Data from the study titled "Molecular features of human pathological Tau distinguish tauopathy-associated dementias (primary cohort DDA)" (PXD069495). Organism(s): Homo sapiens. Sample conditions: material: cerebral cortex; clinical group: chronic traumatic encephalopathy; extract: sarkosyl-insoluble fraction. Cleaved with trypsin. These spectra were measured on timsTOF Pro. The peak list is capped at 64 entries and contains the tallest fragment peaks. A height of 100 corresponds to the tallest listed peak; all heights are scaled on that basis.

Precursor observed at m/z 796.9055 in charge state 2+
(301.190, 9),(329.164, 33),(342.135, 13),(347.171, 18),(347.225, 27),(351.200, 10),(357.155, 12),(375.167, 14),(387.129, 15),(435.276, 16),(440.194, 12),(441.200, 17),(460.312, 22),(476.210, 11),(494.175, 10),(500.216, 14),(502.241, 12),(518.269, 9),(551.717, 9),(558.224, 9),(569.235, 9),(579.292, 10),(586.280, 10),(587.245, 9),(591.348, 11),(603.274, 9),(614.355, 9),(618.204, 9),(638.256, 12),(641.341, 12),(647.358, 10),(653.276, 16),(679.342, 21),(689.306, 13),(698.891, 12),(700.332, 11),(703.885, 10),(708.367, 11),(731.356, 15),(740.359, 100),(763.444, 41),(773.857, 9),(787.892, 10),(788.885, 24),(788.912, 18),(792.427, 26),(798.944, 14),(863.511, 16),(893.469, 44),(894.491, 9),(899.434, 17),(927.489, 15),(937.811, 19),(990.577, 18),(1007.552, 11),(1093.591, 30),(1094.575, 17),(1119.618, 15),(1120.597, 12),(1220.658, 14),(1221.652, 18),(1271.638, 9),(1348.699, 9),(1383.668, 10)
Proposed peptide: IPDC[Propionamide]SLTLEDFLR
Match confidence: 0.99
Formula: C70H113N17O23S; Calculated mass: 1591.7916 Da; Precursor mass error: +3.0 ppm; Cleavages seen: 7 of 12; Source protein: PHD finger protein 24 (PHF24, Q9UPV7); Location: 213-225; Measured neutral mass: 1591.796 Da; Specificity: one end was not made by the enzyme
Peak assignments: 375.167 internal C[Propionamide]SL; 435.276 y3; 500.216 b4; 569.235 b5-H2O; 587.245 b5; 679.342 y5; 700.332 b6; 731.356 y12-H2O^2; 740.359 y12^2; 787.892 precursor-H2O^2; 792.427 y6; 893.469 y7; 1093.591 y9